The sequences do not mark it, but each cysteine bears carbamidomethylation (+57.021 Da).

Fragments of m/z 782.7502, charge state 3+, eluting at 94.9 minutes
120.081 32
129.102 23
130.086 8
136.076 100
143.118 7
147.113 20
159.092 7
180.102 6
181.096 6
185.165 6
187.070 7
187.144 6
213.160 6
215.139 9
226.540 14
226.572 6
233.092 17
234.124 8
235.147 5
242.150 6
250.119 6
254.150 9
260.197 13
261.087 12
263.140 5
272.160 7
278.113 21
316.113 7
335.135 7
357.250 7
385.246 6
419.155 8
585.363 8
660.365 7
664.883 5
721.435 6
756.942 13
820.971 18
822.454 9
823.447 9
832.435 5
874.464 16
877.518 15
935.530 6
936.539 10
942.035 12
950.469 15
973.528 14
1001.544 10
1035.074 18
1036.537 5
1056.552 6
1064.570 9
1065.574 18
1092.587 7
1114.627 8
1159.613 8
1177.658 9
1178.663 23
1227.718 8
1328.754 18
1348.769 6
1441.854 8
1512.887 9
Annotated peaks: 129.102 y1-H2O; 130.086 y1-NH3; 136.076 Y immonium; 147.113 y1; 185.165 VL-CO internal; 187.070 GE internal; 187.144 IT-CO internal; 213.160 VL internal; 215.139 IT internal; 242.150 LQ internal; 250.119 a2; 260.197 y2; 261.087 b2-NH3; 278.113 b2; 316.113 GEE internal; 335.135 b3; 585.363 y5; 664.883 y11 2+; 721.435 y12 2+; 756.942 y13 2+; 820.971 y14 2+; 877.518 y15 2+; 942.035 y16 2+; 1001.544 y8; 1035.074 y18 2+; 1114.627 y9; 1227.718 y10; 1328.754 y11; 1441.854 y12; 1512.887 y13
What it could be:
1) YNGEELQAITLIMREPEVLK, confident
Molecular formula: C104H172N26O33S
Precursor error: -0.6 ppm
Share of listed intensity explained: 56%
Cleavages seen: 14 of 19
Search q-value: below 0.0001
Measured neutral mass: 2345.229 Da
Peptide ends: one end was not made by the enzyme

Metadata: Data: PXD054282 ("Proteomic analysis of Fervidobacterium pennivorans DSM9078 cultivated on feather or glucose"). The sample is from Fervidobacterium pennivorans DSM 9078. Recorded for this sample: strain: DSM 9078; genome: CP003260. Peptides were produced with trypsin as the protease. Mass spectrometer used: Orbitrap Exploris 480.